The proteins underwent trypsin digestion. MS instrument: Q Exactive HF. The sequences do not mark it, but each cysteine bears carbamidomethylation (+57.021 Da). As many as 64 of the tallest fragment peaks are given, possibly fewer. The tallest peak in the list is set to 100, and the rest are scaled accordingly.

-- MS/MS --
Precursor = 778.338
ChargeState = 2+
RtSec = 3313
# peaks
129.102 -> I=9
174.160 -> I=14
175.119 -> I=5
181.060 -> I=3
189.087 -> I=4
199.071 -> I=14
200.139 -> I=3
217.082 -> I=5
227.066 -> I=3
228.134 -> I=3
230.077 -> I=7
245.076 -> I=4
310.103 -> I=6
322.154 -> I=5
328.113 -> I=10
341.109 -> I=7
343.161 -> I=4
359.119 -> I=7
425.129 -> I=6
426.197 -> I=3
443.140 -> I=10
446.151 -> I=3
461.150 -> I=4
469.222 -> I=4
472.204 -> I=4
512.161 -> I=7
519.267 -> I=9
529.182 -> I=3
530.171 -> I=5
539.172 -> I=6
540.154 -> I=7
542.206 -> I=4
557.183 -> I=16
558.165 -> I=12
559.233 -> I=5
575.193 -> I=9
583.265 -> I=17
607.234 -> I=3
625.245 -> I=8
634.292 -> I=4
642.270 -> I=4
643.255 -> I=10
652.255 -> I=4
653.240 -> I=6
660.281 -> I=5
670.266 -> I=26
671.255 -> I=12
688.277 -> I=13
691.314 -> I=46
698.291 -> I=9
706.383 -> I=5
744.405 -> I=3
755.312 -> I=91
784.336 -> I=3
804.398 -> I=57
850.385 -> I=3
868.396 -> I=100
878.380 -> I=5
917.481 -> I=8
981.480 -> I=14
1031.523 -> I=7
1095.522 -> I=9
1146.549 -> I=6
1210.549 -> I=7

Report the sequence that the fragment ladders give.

The precursor ion (m/z 778.338, charge 2+) has a neutral mass of 1554.661 Da.

y series, read from the C-terminus, starting from water plus a proton (19.018):
y1 175.119: +156.101 = R
y2 322.154: +147.035 = M(+15.99)
y3 469.222: +147.068 = F
y4 583.265: +114.043 = N
y5 698.291: +115.026 = D
y6 755.312: +57.021 = G
y7 868.396: +113.084 = L/I
y8 981.480: +113.084 = L/I
y9 1095.522: +114.042 = N
y10 1210.549: +115.027 = D
What remains between the final y ion and the whole peptide (MH+)? 345.12 = a gap (residues unknown)

The b ladder begins at 1.007 (a proton) and is read from the N-terminus:
b2 217.082: +216.075 = perhaps D + T, or E + S (order unknown)
b4 461.150: +244.068 = perhaps D + E (order unknown)
b5 575.193: +114.043 = N
b6 688.277: +113.084 = L/I

Given the precursor mass, the b ion at 217.082 and the y ion at 1210.549 break bonds that are 129.05 apart: E

These singly charged ions give only part of the sequence: (216.075 Da)EDNLLGDNFM[Oxidation]R. Mass does not tell L from I, so L stands for either.

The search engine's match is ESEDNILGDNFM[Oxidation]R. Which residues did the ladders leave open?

ES weighs 216.075, for the gap of 216.075.
Its calculated mass is 1554.662 Da, and the precursor gives 1554.661.

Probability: 99%
Fragment matches:
| m/z | ion |
|---|---|
| 175.119 | y1 |
| 189.087 | a2 |
| 199.071 | b2-H2O |
| 200.139 | internal NI-CO |
| 217.082 | b2 |
| 227.066 | internal ED-H2O |
| 228.134 | internal NI |
| 230.077 | internal DN |
| 245.076 | internal ED |
| 322.154 | y2 |
| 328.113 | b3-H2O |
| 341.109 | internal EDN-H2O |
| 343.161 | internal DNI |
| 359.119 | internal EDN |
| 443.140 | b4-H2O |
| 446.151 | internal SEDN |
| 461.150 | b4 |
| 469.222 | y3 |
| 472.204 | internal EDNI |
| 519.267 | y4-CH4SO |
| 557.183 | b5-H2O |
| 558.165 | b5-NH3 |
| 575.193 | b5 |
| 583.265 | y4 |
| 634.292 | y5-CH4SO |
| 660.281 | a6 |
| 670.266 | b6-H2O |
| 671.255 | b6-NH3 |
| 688.277 | b6 |
| 691.314 | y6-CH4SO |
| 698.291 | y5 |
| 755.312 | y6 |
| 784.336 | b7-NH3 |
| 804.398 | y7-CH4SO |
| 850.385 | y7-H2O |
| 868.396 | y7 |
| 917.481 | y8-CH4SO |
| 981.480 | y8 |
| 1031.523 | y9-CH4SO |
| 1095.522 | y9 |
| 1146.549 | y10-CH4SO |
| 1210.549 | y10 |